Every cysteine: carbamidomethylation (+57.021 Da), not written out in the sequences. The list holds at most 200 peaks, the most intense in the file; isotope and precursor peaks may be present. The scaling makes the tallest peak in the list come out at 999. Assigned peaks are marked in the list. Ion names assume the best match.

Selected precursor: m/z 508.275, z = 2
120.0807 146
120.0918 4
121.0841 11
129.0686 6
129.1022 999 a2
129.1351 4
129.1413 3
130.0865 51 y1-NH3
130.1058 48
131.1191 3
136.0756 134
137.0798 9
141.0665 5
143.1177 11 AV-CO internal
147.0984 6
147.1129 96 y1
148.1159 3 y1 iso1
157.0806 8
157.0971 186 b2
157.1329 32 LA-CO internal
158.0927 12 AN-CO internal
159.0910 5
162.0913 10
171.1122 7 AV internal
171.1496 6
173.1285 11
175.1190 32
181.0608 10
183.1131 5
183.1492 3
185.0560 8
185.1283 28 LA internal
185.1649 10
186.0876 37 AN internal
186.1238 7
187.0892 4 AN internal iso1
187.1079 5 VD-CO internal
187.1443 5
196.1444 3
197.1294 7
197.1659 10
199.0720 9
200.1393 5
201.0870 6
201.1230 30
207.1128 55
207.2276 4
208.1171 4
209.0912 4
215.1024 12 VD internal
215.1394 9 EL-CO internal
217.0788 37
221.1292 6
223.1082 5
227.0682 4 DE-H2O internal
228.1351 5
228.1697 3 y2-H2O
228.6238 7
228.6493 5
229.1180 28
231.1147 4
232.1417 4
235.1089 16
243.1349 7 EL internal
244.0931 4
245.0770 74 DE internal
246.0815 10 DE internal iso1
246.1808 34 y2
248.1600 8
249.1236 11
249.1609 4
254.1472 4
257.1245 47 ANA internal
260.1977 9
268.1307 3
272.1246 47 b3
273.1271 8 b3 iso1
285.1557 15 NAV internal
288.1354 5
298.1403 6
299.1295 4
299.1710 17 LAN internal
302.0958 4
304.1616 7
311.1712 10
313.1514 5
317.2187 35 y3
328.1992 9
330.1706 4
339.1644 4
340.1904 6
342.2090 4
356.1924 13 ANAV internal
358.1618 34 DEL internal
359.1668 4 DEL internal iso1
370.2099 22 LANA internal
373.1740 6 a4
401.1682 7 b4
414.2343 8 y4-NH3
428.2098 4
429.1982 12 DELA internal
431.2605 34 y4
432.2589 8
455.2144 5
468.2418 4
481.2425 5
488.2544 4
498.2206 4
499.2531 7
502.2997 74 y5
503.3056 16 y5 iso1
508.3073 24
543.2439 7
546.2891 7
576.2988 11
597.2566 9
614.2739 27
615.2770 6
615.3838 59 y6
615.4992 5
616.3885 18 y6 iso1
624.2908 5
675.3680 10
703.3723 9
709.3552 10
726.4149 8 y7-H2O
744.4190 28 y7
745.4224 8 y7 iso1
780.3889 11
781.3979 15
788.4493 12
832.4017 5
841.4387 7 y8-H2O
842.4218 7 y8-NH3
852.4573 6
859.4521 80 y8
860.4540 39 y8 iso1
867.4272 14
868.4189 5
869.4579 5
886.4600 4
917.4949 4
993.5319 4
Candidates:
  GVDELANAVK	almost certain, 99%
Modifications: none
Calculated mass: 1014.5346 Da
Backbone bonds with an ion: 8 of 9
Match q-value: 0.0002
Neutral mass: 1014.535 Da
Residues the ladder does not order: G1-V2

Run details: The protease here was trypsin. Tandem mass spectra were obtained on Q Exactive HF by means of HCD fragmentation.